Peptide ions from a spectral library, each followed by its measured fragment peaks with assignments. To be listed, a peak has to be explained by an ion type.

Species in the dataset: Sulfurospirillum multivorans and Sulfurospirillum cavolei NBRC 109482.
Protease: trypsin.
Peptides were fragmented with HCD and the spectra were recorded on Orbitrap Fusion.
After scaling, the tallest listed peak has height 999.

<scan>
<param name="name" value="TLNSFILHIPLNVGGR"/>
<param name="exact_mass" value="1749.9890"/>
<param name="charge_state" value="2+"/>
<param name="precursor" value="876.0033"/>
<moz>110.071 120.081 175.119 187.144 197.129 202.082 207.113 215.139 223.155 228.134 235.108 251.150 289.162 329.182 349.151 364.234 388.231 398.203 416.214 462.235 481.780 502.274 535.288 545.273 546.256 563.284 615.359 658.357 659.341 668.399 676.367 695.384 711.916 712.411 768.937 771.441 772.427 789.452 825.496 866.999 867.495 898.515 908.499 926.511 962.554 1011.598 1039.595 1075.638 1188.723 1335.792 1422.826 1536.867</moz>
<int>36 88 40 132 20 69 20 128 21 27 163 49 51 40 55 45 23 45 61 30 25 23 46 113 33 73 19 64 21 26 40 32 28 999 77 33 20 29 319 25 74 56 27 200 519 30 180 378 140 39 28 20</int>
<annotation>"immonium H" "immonium F" "y1" "a2" "b2-H2O" "internal NS" "internal SF-CO" "b2" "internal LH-CO" "internal LN" "internal SF" "internal LH" "y3" "b3" "internal NSF" "internal ILH" "y4" "b4-H2O" "b4" "internal LNSF" "y9++" "y5" "a5" "b5-H2O" "b5-NH3" "b5" "y6" "b6-H2O" "b6-NH3" "y12++" "b6" "y7-NH3" "y13++" "y7" "y14++" "b7-H2O" "b7-NH3" "b7" "y8" "precursor-H2O++" "precursor-NH3++" "a8" "b8-H2O" "b8" "y9" "a9" "b9" "y10" "y11" "y12" "y13" "y14"</annotation>
</scan>
Reliability: 99%

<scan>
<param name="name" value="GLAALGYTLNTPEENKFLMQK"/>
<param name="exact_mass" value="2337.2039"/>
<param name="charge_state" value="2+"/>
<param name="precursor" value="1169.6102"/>
<moz>129.102 136.076 143.118 147.113 171.113 242.150 257.161 258.145 260.106 275.171 285.192 313.187 322.140 398.276 406.212 426.271 435.224 455.298 483.293 519.296 598.283 618.361 628.346 646.356 666.365 719.409 729.394 747.405 794.460 842.477 846.937 860.488 908.503 928.466 948.472 956.978 974.531 1004.513 1013.520 1037.546 1040.032 1049.039 1057.569 1075.581 1084.555 1085.056 1160.604 1161.103 1245.631 1246.621 1263.641 1364.689 1460.725 1461.713 1478.731 1591.815 1675.836 1692.864 1855.926 1895.930 1912.946</moz>
<int>133 60 77 79 208 681 125 204 95 222 206 849 60 354 435 244 64 171 186 283 104 213 181 180 286 79 218 209 134 136 85 68 187 122 77 230 87 54 145 121 53 126 78 118 90 131 250 389 51 79 999 343 54 124 421 222 50 260 55 52 158</int>
<annotation>"y1-H2O" "immonium Y" "a2" "y1" "b2" "b3" "y2-H2O" "y2-NH3" "internal MQ" "y2" "a4" "b4" "internal GYT" "a5" "y3" "b5" "internal LGYT" "a6" "b6" "y4" "internal PEENK" "a7" "b7-H2O" "b7" "y5" "a8" "b8-H2O" "b8" "y6" "b9-H2O" "y14++" "b9" "y7" "y15++" "y16-NH3++" "y16++" "b10" "y17-H2O++" "y17++" "y8" "y18-H2O++" "y18++" "b11-H2O" "b11" "y19++" "y19++ iso1" "precursor-H2O++" "precursor-NH3++" "y10-H2O" "y10-NH3" "y10" "y11" "y12-H2O" "y12-NH3" "y12" "y13" "y14-NH3" "y14" "y15" "y16-NH3" "y16"</annotation>
</scan>
Reliability: 99%

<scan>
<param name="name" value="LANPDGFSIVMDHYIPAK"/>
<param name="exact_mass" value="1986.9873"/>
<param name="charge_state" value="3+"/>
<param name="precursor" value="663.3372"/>
<moz>110.071 120.081 129.102 130.086 136.076 141.102 147.113 157.134 169.097 184.108 185.092 185.129 186.088 200.140 201.124 212.103 213.087 218.150 270.109 292.129 297.192 299.172 301.130 315.203 364.708 414.214 416.157 417.177 428.287 487.743 504.210 529.242 537.277 547.198 563.949 591.351 593.819 617.294 637.335 710.870 728.411 739.381 796.895 797.396 836.416 843.438 845.420 902.442 974.479 1073.547 1186.631 1273.664 1477.754</moz>
<int>37 36 137 83 53 36 228 454 60 32 56 542 73 22 50 57 106 99 144 32 50 207 23 999 43 35 34 91 109 61 48 37 90 54 172 67 48 40 126 23 101 100 73 78 32 98 218 28 178 222 67 126 31</int>
<annotation>"immonium H" "immonium F" "y1-H2O" "y1-NH3" "immonium Y" "internal PA-CO" "y1" "a2" "internal PA" "internal NP-CO" "internal PD-CO" "b2" "internal AN" "y2-H2O" "y2-NH3" "internal NP" "internal PD" "y2" "internal PDG" "internal GFS" "y3-H2O" "b3" "internal HY" "y3" "y6++" "internal HYI" "internal DHY" "internal PDGF" "y4" "y8++" "internal PDGFS" "internal DHYI" "y9++" "internal MDHY" "y15+++" "y5" "y10++" "internal PDGFSI" "y11++" "y12++" "y6" "y13++" "y14++" "y14++ iso1" "y15-H2O++" "y7" "y15++" "y16++" "y8" "y9" "y10" "y11" "y13"</annotation>
</scan>
Reliability: 99%

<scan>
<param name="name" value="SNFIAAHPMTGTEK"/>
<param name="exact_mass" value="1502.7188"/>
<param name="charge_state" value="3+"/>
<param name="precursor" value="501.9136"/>
<moz>110.071 120.081 129.102 130.086 147.113 157.134 159.076 174.087 185.056 185.129 202.082 209.103 233.165 235.119 258.145 261.160 276.156 280.140 332.124 332.197 349.151 382.187 393.224 434.225 441.711 450.716 486.235 512.748 521.753 535.273 578.296 617.260 651.830 666.314 745.356 763.366 882.415 900.425 971.462 1042.500</moz>
<int>325 168 277 111 198 47 26 72 153 59 565 117 202 28 76 90 28 261 52 59 102 60 63 40 80 245 78 35 376 120 183 42 125 73 87 999 35 76 51 112</int>
<annotation>"immonium H" "immonium F" "y1-H2O" "y1-NH3" "y1" "internal IA-CO" "internal TG" "a2" "b2-NH3" "internal IA" "b2" "y4-NH3++" "internal FI-CO" "internal HP" "y2-H2O" "internal FI" "y2" "internal AAH" "b3-NH3" "internal FIA" "b3" "y7++" "internal IAAH" "y4" "y8-H2O++" "y8++" "y9++" "y10-H2O++" "y10++" "y5" "y11++" "internal PMTGTE" "y12++" "y6" "y7-H2O" "y7" "y8-H2O" "y8" "y9" "y10"</annotation>
</scan>
Reliability: 99%